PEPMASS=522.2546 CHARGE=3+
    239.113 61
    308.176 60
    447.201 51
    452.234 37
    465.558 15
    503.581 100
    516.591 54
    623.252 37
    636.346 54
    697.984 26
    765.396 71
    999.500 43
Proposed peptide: GLHEEPHEIANYR - 0.90
Modifications: none; Elemental formula: C68H101N21O22; Theoretical neutral mass: 1563.7430 Da; Precursor error: -0.7 ppm; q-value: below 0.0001; Protein's organism: Flavobacterium johnsoniae; Measured neutral mass: 1563.742 Da; Order not fixed by the main ion series: G1-H3, P6-H7, I9-R13
Fragment matches: y5+ (636.35), y6+ (765.40), y8+ (999.50), b3+ (308.18)

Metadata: Taxon: Flavobacterium johnsoniae. The sample was digested using trypsin. The instrument in this experiment was timsTOF Pro.